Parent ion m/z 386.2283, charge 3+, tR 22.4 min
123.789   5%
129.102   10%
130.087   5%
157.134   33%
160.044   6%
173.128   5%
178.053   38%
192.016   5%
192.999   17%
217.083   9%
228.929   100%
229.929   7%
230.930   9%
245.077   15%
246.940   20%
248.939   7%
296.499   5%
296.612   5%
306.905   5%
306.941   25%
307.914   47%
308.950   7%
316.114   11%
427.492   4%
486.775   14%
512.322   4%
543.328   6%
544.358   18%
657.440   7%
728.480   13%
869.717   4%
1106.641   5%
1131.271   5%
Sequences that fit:
* ALDEAIQLRK (0.99)
Mods: none
Molecular formula: C50H89N15O16
Calculated monoisotopic mass: 1155.6612 Da
Matched intensity: 25%
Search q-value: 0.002
Observed mass: 1155.663 Da
Annotation: {"y1-18": 129.10, "y1-17": 130.09, "a2": 157.13, "internal DEA": 316.11, "y8^2": 486.78, "y9^2": 543.33, "y4": 544.36, "y5": 657.44, "y6": 728.48}

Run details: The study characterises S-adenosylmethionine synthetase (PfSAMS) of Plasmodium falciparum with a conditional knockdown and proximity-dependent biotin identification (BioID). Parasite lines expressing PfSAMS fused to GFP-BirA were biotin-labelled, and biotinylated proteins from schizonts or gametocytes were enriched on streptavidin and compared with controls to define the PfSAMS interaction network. Recorded for this sample: organism: Plasmodium falciparum; strain: NF54; extract: streptavidin pull-down of biotinylated proteins; method: nanoLC-MS/MS Orbitrap Exploris 480 DDA positive mode. Digestion was done with trypsin. Fragmentation: HCD.